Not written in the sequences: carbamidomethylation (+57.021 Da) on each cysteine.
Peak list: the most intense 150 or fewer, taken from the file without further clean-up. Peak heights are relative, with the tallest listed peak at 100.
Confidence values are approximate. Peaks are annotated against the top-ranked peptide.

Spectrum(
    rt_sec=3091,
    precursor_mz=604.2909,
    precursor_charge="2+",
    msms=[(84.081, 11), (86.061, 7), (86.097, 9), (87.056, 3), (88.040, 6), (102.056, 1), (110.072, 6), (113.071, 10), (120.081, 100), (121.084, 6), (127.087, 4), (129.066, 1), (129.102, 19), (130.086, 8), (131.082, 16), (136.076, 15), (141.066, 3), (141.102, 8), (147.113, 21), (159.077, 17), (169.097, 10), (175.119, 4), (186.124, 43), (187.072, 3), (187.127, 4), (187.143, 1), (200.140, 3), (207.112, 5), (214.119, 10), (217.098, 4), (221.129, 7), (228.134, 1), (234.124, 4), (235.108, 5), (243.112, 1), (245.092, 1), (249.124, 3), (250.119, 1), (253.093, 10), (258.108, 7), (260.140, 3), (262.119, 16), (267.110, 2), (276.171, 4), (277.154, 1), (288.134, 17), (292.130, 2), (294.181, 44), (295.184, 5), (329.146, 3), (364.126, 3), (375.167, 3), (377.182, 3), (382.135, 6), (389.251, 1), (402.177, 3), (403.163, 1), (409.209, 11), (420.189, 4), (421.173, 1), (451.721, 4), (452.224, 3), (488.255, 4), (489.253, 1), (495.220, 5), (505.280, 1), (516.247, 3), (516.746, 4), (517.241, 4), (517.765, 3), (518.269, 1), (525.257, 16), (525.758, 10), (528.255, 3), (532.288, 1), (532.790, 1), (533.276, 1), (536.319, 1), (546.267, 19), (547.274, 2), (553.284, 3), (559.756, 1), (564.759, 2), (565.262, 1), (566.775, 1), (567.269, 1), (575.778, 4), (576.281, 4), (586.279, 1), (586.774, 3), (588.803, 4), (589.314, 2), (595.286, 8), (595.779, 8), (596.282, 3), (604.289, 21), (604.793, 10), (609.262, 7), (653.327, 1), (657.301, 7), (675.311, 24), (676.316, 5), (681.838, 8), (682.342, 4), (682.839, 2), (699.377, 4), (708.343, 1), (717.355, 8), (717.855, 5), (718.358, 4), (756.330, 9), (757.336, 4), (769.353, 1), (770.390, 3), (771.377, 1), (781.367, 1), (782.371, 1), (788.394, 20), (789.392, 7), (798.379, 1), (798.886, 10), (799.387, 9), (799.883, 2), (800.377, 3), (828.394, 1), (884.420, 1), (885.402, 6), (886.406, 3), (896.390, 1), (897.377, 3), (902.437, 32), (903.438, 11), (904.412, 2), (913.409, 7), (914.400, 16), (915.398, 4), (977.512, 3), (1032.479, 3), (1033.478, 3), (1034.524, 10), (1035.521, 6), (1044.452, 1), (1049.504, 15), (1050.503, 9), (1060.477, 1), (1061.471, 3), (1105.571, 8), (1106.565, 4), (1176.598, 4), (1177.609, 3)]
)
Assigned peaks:
147.11	y1
294.18	y2
409.21	y3
546.27	y4
675.31	y5
788.39	y6
902.44	y7
451.72	y7++
1049.50	y8
525.26	y8++
575.78	y9++
159.08	b2
420.19	b4
533.28	b5
914.40	b8
1061.47	b9
129.10	y1-H2O
130.09	y1-NH3
276.17	y2-H2O
277.15	y2-NH3
528.26	y4-H2O
657.30	y5-H2O
770.39	y6-H2O
884.42	y7-H2O
885.40	y7-NH3
1032.48	y8-NH3
516.75	y8-NH3++
566.78	y9-H2O++
567.27	y9-NH3++
141.07	b2-H2O
288.13	b3-H2O
402.18	b4-H2O
403.16	b4-NH3
516.25	b5-NH3
781.37	b7-H2O
896.39	b8-H2O
897.38	b8-NH3
1044.45	b9-NH3
131.08	a2
505.28	a5
886.41	a8
1033.48	a9
595.29	precursor-H2O++
595.78	precursor-NH3++
604.29	precursor++
200.14	internal NL-CO
221.13	internal TF-CO
228.13	internal NL
234.12	internal FN-CO
249.12	internal TF
253.09	internal HD
262.12	internal FN
267.11	internal EH
364.13	internal EHD-H2O
382.14	internal EHD
495.22	internal LEHD
84.08	K-NH3 immonium
86.10	L/I immonium
87.06	N immonium
88.04	D immonium
102.06	E immonium
110.07	H immonium
120.08	F immonium
121.08	F immonium iso1
295.18	y2 iso1
452.22	y7++ iso1
525.76	y8++ iso1
547.27	y4 iso1
576.28	y9++ iso1
596.28	precursor-NH3++ iso1
604.79	precursor++ iso1
676.32	y5 iso1
782.37	b7-H2O iso1
789.39	y6 iso1
903.44	y7 iso1
915.40	b8 iso1
1050.50	y8 iso1
Peptide matches:
1. GTFNLEHDFK (99%)
Mods: none; Elemental formula: C55H78N14O17; Intensity explained: 67%; Cleavages seen: 9 of 9; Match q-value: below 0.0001; Source protein: Uncharacterized protein (EHO51_08595, A0A3G8M6F2); Residues: 125-134; Order not fixed by the main ion series: none

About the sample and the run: Species of origin: Methylocystis hydrogenophila. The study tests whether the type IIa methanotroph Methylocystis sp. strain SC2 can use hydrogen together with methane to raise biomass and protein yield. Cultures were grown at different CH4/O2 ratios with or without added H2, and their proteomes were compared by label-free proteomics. Experimental condition: strain: SC2; material: cells. The digest was prepared with trypsin. The measurements were made on Q Exactive.